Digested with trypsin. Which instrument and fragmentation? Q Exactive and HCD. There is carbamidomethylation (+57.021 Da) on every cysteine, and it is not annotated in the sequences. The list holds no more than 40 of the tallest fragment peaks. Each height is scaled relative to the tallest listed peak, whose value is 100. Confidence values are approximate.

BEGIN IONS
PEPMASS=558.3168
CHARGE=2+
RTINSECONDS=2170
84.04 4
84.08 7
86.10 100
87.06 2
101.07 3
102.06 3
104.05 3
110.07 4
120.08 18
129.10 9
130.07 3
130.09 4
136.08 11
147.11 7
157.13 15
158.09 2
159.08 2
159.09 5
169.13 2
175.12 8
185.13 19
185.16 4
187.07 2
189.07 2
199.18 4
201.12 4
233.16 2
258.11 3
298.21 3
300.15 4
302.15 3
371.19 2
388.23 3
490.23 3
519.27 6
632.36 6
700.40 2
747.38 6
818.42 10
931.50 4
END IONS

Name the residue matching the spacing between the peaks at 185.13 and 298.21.
The residue matching the gap of 113.08 is leucine or isoleucine (L/I), residue mass 113.08.

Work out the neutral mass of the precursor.
In daltons, 1114.619, from (m/z − 1.00728) × 2.

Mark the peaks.
175.12 = y1 +R | 388.23 = y4 +AAA | 519.27 = y5 +M | 632.36 = y6 +I | 747.38 = y7 +D | 818.42 = y8 +A | 931.50 = y9 +I | 185.13 = b2 +IA | 298.21 = b3 +I | 158.09 = y1-NH3 | 157.13 = a2 | 159.08 = int. AD-CO | 187.07 = int. AD | 300.15 = int. IAD | 371.19 = int. AIAD | 86.10 = immonium L/I | 104.05 = immonium M

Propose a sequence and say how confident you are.
IAIADIMAAAR (99%)